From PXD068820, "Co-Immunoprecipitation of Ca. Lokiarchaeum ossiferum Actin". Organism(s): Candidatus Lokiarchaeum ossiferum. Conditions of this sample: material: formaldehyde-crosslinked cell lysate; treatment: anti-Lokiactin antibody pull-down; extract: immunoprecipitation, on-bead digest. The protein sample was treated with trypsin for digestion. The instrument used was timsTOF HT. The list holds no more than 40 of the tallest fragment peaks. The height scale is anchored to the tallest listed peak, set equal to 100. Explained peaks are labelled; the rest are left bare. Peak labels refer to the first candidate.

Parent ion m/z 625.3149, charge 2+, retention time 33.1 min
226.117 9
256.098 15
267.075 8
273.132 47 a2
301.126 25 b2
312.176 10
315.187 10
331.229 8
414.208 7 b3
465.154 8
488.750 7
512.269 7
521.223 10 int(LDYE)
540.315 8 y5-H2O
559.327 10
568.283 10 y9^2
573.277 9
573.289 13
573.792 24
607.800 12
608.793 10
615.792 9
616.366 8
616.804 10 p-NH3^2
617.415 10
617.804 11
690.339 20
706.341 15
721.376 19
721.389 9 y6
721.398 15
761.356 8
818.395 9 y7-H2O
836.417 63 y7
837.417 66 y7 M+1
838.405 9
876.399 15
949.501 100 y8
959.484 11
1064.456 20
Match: NWLDYEGKPK, strong
PTMs: none | Chemical formula: C58H84N14O17 | Calculated monoisotopic mass: 1248.6139 Da | Precursor mass error: +1.1 ppm | Matched intensity: 52% | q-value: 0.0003 | Protein: 50S ribosomal protein L3 (NEF87_002719, A0ABY6HSF2) | Measured neutral mass: 1248.615 Da